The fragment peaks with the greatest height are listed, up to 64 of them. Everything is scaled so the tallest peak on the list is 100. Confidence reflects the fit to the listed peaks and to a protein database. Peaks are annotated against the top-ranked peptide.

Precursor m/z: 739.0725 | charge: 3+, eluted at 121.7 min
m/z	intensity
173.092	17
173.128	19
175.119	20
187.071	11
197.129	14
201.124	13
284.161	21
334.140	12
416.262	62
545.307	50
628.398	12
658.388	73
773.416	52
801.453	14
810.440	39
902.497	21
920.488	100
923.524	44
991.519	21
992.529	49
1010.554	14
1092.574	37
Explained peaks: 173.092 int. TA, 173.128 int. VT-CO, 175.119 y1, 187.071 int. EG, 201.124 int. VT, 334.140 int. AFD, 416.262 y4, 545.307 y5, 658.388 y6, 773.416 y7, 810.440 b8, 920.488 y8, 923.524 b9, 991.519 y9, 992.529 b10-H2O, 1010.554 b10, 1092.574 y10
Proposed sequence: LPGVTVNEISLTAFDLEGALR (99%)
PTMs: none; Error: +2.7 ppm; Share of listed intensity explained: 89%; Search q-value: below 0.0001; Neutral mass: 2214.196 Da

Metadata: Species: Microbacterium sp. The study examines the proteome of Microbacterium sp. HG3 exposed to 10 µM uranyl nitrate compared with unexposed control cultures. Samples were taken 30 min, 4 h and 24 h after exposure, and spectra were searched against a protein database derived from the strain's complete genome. Sample conditions: strain: HG3. Protease: trypsin. The instrument in this experiment was Q Exactive HF.